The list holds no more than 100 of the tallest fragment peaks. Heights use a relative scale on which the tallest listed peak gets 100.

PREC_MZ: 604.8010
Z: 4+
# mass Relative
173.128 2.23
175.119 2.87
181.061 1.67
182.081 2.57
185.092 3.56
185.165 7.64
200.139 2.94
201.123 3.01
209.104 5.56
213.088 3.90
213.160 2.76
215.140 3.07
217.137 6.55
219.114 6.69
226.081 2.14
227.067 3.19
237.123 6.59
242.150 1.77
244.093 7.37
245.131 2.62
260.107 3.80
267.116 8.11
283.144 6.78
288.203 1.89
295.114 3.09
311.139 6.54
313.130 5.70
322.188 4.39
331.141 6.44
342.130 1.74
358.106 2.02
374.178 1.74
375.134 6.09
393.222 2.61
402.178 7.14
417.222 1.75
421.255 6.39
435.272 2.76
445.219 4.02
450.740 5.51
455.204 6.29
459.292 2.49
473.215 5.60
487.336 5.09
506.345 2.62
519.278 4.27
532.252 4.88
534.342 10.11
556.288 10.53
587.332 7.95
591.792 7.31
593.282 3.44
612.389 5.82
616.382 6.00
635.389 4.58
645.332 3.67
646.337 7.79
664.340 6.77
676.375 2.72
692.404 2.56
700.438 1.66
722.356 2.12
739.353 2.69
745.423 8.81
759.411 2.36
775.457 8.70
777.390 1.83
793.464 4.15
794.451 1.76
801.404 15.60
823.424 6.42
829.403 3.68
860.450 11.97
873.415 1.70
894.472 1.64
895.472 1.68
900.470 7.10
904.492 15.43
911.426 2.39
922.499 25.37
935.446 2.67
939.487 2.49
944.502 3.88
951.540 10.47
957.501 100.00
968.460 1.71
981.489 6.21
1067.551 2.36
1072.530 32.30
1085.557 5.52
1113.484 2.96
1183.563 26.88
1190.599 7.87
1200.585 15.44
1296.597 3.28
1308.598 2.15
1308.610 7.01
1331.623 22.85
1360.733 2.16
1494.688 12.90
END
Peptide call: VLAHITGTEYMQDPDEEALRK [0.99]
Modifications: none | Chemical formula: C104H166N28O36S | Precursor error: +0.4 ppm | Explained intensity: 60% | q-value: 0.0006 | Measured neutral mass: 2415.175 Da | Residues whose order the peaks leave open: V1-L2, A3-H4, A18-K21
Annotation:
185.092: int(DP-CO)
185.165: a2+
200.139: y3-NH3++
209.104: int(AH)
213.088: int(DP)
213.160: b2+
215.140: int(IT)
244.093: int(QD)
260.107: int(MQ)
267.116: int(YM-CO)
295.114: int(YM)
322.188: int(LAH)
342.130: int(PDE)
375.134: int(MQD)
421.255: b4+
435.272: int(LAHI)
487.336: y4+
506.345: a5+
534.342: b5+
591.792: y10-H2O++
616.382: y5+
635.389: b6+
692.404: b7+
745.423: y6+
775.457: b8-H2O+
793.464: b8+
860.450: y7+
904.492: b9-H2O+
922.499: b9+
939.487: y8-H2O+
957.501: y8+
1067.551: b10-H2O+
1072.530: y9+
1085.557: b10+
1183.563: y10-NH3+
1200.585: y10+
1331.623: y11+
1494.688: y12+

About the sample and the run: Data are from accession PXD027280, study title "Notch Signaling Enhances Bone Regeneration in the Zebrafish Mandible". The biological source of the sample is Danio rerio. Sample conditions: material: regenerating mandible tissue. Proteins were subjected to digestion with trypsin. Analysis was carried out on Q Exactive HF. Where isotope peaks gave a fragment's charge, it was converted to its singly charged m/z.